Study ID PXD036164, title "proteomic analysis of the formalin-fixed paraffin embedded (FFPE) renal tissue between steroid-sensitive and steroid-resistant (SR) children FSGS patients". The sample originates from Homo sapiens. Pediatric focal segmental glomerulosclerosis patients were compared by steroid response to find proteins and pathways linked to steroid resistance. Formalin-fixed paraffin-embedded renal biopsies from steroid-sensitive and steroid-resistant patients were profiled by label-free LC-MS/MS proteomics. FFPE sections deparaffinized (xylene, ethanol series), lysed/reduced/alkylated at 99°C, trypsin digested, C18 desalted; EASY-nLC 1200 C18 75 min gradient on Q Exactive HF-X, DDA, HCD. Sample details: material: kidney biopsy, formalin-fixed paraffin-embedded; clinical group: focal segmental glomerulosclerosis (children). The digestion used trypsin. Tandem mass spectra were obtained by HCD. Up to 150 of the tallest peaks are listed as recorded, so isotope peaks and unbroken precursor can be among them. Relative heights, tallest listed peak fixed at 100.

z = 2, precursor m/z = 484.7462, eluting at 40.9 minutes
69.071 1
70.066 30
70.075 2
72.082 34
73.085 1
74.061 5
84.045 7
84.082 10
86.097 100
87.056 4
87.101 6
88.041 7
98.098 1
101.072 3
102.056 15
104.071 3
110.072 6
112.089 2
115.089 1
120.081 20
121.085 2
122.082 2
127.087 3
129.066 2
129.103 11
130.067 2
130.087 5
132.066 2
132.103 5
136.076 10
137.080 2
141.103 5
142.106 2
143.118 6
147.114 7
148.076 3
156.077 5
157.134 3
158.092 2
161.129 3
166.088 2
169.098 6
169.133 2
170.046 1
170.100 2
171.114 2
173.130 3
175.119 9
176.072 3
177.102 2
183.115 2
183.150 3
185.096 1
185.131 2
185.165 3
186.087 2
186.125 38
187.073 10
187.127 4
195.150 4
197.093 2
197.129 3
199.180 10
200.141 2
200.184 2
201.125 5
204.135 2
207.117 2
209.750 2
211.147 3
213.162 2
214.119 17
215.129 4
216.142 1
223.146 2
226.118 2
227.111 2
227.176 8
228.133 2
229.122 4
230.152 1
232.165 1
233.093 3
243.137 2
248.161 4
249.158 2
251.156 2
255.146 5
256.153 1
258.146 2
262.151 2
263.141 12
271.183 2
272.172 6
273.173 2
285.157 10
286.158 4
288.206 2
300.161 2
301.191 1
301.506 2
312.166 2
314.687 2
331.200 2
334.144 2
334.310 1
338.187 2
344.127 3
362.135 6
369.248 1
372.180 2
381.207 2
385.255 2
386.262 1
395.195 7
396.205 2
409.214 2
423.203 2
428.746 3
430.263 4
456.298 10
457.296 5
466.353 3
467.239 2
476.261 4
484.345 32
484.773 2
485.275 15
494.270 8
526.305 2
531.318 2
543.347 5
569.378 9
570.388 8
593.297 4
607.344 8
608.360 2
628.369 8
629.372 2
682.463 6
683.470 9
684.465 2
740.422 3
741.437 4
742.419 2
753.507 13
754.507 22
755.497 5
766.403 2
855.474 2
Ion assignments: 147.114 is y1 | 248.161 is y2 | 395.195 is y3 | 494.270 is y4 | 607.344 is y5 | 176.072 is b1 | 233.093 is b2 | 362.135 is b3 | 129.103 is y1-H2O | 130.087 is y1-NH3 | 230.152 is y2-H2O | 331.200 is y3-CH4SO | 476.261 is y4-H2O | 344.127 is b3-H2O | 148.076 is a1 | 334.144 is a3 | 72.082 is imm(V) | 74.061 is imm(T) | 84.045 is imm(E-H2O) | 84.082 is imm(K-NH3) | 86.097 is imm(L/I) | 102.056 is imm(E) | 120.081 is imm(F) | 73.085 is imm(V) 13C | 87.101 is imm(L/I) 13C | 121.085 is imm(F) 13C
Call: [Formyl]-FGELVM[Oxidation]TK (prob. 70%)
Precursor neutral mass: 967.478 Da